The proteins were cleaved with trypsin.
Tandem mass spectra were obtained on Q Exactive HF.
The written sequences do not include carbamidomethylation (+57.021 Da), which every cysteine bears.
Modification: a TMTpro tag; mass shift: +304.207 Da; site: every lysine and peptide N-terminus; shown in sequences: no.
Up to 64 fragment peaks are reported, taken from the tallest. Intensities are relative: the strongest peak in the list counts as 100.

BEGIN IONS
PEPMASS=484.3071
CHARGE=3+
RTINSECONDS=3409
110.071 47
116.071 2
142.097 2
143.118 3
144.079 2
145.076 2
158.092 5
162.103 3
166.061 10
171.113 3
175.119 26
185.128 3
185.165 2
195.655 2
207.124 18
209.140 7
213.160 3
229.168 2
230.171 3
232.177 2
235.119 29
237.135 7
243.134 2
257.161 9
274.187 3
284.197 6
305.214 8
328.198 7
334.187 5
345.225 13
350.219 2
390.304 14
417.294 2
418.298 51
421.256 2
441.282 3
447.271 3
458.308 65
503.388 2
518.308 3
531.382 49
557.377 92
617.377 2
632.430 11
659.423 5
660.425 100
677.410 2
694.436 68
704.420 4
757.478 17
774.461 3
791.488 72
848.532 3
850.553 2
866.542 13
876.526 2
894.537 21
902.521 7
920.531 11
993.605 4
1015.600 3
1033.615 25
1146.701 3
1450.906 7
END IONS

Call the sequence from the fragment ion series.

For precursor m/z 484.3071 and charge 3+: neutral mass 1449.899 Da.

Start at 19.018 (water plus a proton) and follow the y series from the C-terminus:
y1 175.119: +156.101 = R
y2 274.187: +99.068 = V
y3 345.225: +71.038 = A
y4 458.308: +113.083 = L/I
y5 557.377: +99.069 = V
y6 694.436: +137.059 = H
y7 791.488: +97.052 = P
y8 920.531: +129.043 = E
y9 1033.615: +113.084 = L/I
The last y ion falls 417.29 short of MH+, which corresponds to L/I with the terminal +304.21

b ladder, read from the N-terminal end, beginning with a proton (1.007):
b1 418.298: +417.291 = L/I with the terminal +304.21
b2 531.382: +113.084 = L/I
b3 660.425: +129.043 = E
b4 757.478: +97.053 = P
b5 894.537: +137.059 = H
b6 993.605: +99.068 = V

It matches ILEPHVIAVR, which is 1449.899 Da by calculation. The ladders do not distinguish L from I.

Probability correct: 0.99
What each peak is: {"175.119": "y1+", "274.187": "y2+", "345.225": "y3+", "458.308": "y4+", "557.377": "y5+", "694.436": "y6+", "791.488": "y7+", "920.531": "y8+", "1033.615": "y9+", "418.298": "b1+", "531.382": "b2+", "660.425": "b3+", "757.478": "b4+", "894.537": "b5+", "993.605": "b6+", "158.092": "y1-NH3+", "257.161": "y2-NH3+", "328.198": "y3-NH3+", "441.282": "y4-NH3+", "677.410": "y6-NH3+", "774.461": "y7-NH3+", "902.521": "y8-H2O+", "1015.600": "y9-H2O+", "876.526": "b5-H2O+", "390.304": "a1+", "503.388": "a2+", "632.430": "a3+", "866.542": "a5+", "1450.906": "precursor+", "143.118": "AV-CO internal", "171.113": "AV internal", "185.128": "IA internal", "185.165": "VI-CO internal", "207.124": "PH-CO internal", "209.140": "HV-CO internal", "213.160": "VI internal", "235.119": "PH internal", "237.135": "HV internal", "243.134": "LE internal", "284.197": "VIA internal", "334.187": "PHV internal", "350.219": "HVI internal", "421.256": "HVIA internal", "447.271": "PHVI internal", "518.308": "PHVIA internal", "617.377": "PHVIAV internal", "110.071": "immonium H", "305.214": "whole tag"}